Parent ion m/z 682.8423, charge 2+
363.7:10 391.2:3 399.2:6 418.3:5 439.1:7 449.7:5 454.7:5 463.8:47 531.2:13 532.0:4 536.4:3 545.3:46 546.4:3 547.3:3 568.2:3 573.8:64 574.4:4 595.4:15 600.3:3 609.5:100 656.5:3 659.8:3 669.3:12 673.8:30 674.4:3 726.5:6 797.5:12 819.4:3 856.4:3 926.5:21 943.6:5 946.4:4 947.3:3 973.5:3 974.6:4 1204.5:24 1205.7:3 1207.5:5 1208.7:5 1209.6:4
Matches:
* [+304.2071]-IGGHGAEYGAE	very high
Elemental formula: C53[13C]7H90N14[15N]2O20; Error: +0.6 ppm; Matched intensity: 72%; Order taken from the database: G2-H4
Explained peaks:
ion	m/z
b_5++	363.7
b_1	418.3
y_4	439.1
b_7++	463.8
b_8++	545.3
y_5	568.2
b_9++	573.8
b_10++	609.5
b_4	669.3
precursor-H2O++	673.8
b_5	726.5
b_6	797.5
b_7	926.5

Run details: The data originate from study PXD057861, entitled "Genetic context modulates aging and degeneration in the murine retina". The biological source of the sample is Mus musculus. Conditions of this sample: material: retina; mixed conditions: nine mouse strains at 4, 12 and 18 months, both sexes, plus pooled carrier channel. Protease: trypsin. Fragmentation by CID; spectra measured on Orbitrap Eclipse. MS2 resolution: low (0.5 m/z tolerance).